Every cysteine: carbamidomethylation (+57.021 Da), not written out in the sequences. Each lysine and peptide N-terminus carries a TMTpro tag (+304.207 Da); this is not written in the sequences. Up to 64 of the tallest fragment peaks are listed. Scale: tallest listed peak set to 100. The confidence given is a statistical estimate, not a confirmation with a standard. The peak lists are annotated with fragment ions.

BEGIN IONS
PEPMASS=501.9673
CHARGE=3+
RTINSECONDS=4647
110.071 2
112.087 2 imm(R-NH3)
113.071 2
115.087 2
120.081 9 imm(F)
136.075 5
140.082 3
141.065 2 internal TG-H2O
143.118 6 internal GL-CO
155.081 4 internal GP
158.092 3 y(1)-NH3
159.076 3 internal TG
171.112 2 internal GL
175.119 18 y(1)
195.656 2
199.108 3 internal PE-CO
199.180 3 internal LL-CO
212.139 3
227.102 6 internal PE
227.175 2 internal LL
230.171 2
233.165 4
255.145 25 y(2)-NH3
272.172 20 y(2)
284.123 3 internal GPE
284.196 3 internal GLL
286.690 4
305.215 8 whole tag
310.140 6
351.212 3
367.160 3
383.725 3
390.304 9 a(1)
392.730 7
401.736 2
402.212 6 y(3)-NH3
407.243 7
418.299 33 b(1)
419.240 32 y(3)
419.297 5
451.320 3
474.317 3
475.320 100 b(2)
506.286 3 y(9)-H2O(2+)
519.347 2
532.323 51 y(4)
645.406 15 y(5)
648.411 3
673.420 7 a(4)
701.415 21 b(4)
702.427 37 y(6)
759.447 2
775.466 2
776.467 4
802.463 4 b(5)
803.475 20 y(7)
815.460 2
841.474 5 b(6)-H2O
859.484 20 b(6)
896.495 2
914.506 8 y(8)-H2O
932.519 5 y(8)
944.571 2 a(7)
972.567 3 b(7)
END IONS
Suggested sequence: LGPETGLLFPR
Confidence: almost certain
Calculated monoisotopic mass: 1502.8782 Da | Residues the ladder does not order: none

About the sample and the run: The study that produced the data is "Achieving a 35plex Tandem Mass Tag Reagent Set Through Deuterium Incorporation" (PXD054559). Sampled organism(s): Homo sapiens. Cleaved with trypsin. Which fragmentation method? HCD.